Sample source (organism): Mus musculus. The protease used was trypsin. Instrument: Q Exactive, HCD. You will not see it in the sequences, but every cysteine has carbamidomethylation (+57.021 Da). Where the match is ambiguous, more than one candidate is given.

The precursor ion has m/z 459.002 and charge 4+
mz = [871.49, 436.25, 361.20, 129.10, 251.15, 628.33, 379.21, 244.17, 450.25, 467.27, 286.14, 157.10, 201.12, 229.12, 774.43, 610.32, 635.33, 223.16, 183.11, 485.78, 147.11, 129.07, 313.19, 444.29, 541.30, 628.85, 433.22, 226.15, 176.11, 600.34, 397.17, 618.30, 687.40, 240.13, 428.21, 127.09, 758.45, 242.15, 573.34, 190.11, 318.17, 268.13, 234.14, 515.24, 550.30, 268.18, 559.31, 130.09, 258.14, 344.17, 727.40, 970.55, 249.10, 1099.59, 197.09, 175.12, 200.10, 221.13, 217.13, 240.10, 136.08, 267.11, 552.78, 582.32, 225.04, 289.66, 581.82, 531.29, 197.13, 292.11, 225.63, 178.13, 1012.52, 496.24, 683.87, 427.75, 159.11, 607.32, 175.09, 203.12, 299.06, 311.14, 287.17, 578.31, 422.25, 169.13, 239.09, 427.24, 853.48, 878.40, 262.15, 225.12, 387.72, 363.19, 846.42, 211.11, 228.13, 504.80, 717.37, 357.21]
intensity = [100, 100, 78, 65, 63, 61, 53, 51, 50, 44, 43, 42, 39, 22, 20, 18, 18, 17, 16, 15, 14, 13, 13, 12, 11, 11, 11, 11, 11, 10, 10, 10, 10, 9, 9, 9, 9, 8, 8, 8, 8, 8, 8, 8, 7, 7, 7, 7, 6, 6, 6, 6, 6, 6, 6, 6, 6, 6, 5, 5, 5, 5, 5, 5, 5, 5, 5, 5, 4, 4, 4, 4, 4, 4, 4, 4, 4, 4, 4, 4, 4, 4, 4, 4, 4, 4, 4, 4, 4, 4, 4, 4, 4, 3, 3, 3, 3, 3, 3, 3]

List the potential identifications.
HLQAQGVEVPSKDSLPK [very strong, 99%]

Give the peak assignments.
y8 = 871.49; y8(2+) = 436.25; b3-18 = 361.20; y1-18 = 129.10; b2 = 251.15; int(PSKDSL) = 628.33; b3 = 379.21; y2 = 244.17; b4 = 450.25; int(GVE) = 286.14; int(GV) = 157.10; int(SL) = 201.12; int(VE) = 229.12; y7 = 774.43; b6 = 635.33; a2 = 223.16; int(SL-18) = 183.11; y9(2+) = 485.78; y1 = 147.11; int(LQA) = 313.19; y4 = 444.29; y5-18 = 541.30; b4-17 = 433.22; y2-18 = 226.15; b6-17 = 618.30; y6 = 687.40; int(PSKD) = 428.21; int(LQ) = 242.15; b3(2+) = 190.11; b6(2+) = 318.17; int(GVE-18) = 268.13; int(PSKDS) = 515.24; y10(2+) = 550.30; y5 = 559.31; y1-17 = 130.09; y9 = 970.55; y10 = 1099.59; int(QA) = 200.10; b5(2+) = 289.66; int(VP) = 197.13; b4(2+) = 225.63; y13-17(2+) = 683.87; y8-18(2+) M+1 = 427.75; b5 = 578.31; a4 = 422.25; int(VP-28) = 169.13; y8-18(2+) = 427.24; y8-18 = 853.48; y7(2+) = 387.72; b8-17 = 846.42; int(VE-18) = 211.11; b7-17 = 717.37

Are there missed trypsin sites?
Missed cleavages: 1; C-terminal to K12.

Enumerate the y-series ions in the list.
y1, y2, y4, y5, y6, y7, y8, y9 and y10.

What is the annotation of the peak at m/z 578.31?
m/z 578.31 corresponds to b5, i.e. the first 5 residues (HLQAQ), charge 1+.

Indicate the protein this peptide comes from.
Eukaryotic translation initiation factor 5B (Eif5b, Q05D44), residues 424 to 440.